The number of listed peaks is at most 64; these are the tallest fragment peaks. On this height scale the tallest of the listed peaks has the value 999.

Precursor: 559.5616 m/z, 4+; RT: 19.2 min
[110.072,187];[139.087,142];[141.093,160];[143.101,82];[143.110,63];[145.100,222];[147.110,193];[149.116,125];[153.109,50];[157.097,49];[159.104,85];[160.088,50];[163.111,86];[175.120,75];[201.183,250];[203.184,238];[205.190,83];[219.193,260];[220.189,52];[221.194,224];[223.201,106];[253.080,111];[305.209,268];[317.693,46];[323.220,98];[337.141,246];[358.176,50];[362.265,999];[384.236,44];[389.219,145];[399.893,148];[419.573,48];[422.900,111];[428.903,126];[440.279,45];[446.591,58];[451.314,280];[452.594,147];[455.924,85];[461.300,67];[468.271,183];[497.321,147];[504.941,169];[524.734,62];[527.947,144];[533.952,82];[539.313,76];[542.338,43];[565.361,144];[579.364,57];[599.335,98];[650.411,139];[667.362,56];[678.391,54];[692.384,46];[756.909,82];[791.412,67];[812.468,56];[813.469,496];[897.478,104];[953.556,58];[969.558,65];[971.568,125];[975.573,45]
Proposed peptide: [+304.2054]-RNIIHGSDSVESANK[+304.2054] (very strong, 99%)
Molecular formula: C80[13C]14H159N29[15N]2O31; Precursor error: -2.5 ppm; Intensity explained: 17%; Backbone bonds with an ion: 7 of 14; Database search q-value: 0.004; Termini: one end was not made by the enzyme
Fragment ions:
[110.072,187] [Imm-H];[139.087,142] [unassigned];[141.093,160] [unassigned];[143.101,82] [unassigned];[143.110,63] [unassigned];[145.100,222] [unassigned];[147.110,193] [unassigned];[149.116,125] [unassigned];[153.109,50] [unassigned];[157.097,49] [unassigned];[159.104,85] [unassigned];[160.088,50] [unassigned];[163.111,86] [unassigned];[175.120,75] [unassigned];[201.183,250] [unassigned];[203.184,238] [unassigned];[205.190,83] [unassigned];[219.193,260] [unassigned];[220.189,52] [unassigned];[221.194,224] [unassigned];[223.201,106] [unassigned];[253.080,111] [unassigned];[305.209,268] [unassigned];[317.693,46] [unassigned];[323.220,98] [unassigned];[337.141,246] [unassigned];[358.176,50] [unassigned];[362.265,999] [unassigned];[384.236,44] [unassigned];[389.219,145] [unassigned];[399.893,148] [b(8)+++];[419.573,48] [unassigned];[422.900,111] [unassigned];[428.903,126] [b(9)+++];[440.279,45] [unassigned];[446.591,58] [unassigned];[451.314,280] [y(1)+];[452.594,147] [unassigned];[455.924,85] [unassigned];[461.300,67] [unassigned];[468.271,183] [unassigned];[497.321,147] [unassigned];[504.941,169] [b(11)+++];[524.734,62] [unassigned];[527.947,144] [unassigned];[533.952,82] [b(12)+++];[539.313,76] [unassigned];[542.338,43] [unassigned];[565.361,144] [y(2)+];[579.364,57] [unassigned];[599.335,98] [b(8)++];[650.411,139] [unassigned];[667.362,56] [unassigned];[678.391,54] [unassigned];[692.384,46] [b(10)++];[756.909,82] [b(11)++];[791.412,67] [b(12)-H2O++];[812.468,56] [unassigned];[813.469,496] [unassigned];[897.478,104] [unassigned];[953.556,58] [unassigned];[969.558,65] [unassigned];[971.568,125] [unassigned];[975.573,45] [unassigned]

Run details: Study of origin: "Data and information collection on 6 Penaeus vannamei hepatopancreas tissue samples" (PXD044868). Derived from Penaeus vannamei. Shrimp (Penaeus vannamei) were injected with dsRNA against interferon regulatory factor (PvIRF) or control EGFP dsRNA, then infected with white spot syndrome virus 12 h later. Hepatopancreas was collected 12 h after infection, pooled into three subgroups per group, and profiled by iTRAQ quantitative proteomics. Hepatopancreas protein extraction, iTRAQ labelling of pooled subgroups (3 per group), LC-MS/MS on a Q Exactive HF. Recorded for this sample: material: hepatopancreas; treatment: white spot syndrome virus infection; time: 12 h post infection. Digest: trypsin. Instrument = Q Exactive HF.